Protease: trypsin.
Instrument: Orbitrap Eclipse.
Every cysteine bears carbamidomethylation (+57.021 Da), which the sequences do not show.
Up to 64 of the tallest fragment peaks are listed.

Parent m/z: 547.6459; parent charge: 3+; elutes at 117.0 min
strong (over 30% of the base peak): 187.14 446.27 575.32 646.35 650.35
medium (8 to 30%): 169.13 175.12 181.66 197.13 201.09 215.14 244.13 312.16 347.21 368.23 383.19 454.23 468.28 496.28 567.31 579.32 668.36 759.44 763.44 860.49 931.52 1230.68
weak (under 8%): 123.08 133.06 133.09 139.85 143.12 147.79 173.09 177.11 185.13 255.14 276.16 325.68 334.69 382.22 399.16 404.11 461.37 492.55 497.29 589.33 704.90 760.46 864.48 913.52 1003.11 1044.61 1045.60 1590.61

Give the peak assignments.
  175.12 y1
  276.16 y2
  347.21 y3
  446.27 y4
  575.32 y5
  646.35 y6
  759.44 y7
  860.49 y8
  931.52 y9
  1044.61 y10
  1230.68 y12
  215.14 b2
  913.52 y9-H2O
  704.90 y14-H2O 2+
  197.13 b2-H2O
  579.32 b6-H2O
  763.44 b8-H2O
  864.48 b9-H2O
  187.14 a2
  173.09 internal-AT
  185.13 internal-AL
  201.09 internal-AE
  312.16 internal-PVD
  383.19 internal-PVDA
  496.28 internal-PVDAL
  567.31 internal-PVDALA

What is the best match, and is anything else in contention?
TLPVDALATLAEVATR
Confidence in the match: confident, 99%
Other candidates: none

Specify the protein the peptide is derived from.
Conserved protein (Rv3813c, O07810), residues 87 to 102.

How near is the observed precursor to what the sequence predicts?
Since the calculated m/z is 547.6454, the error works out to +0.8 ppm.

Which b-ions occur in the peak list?
b2.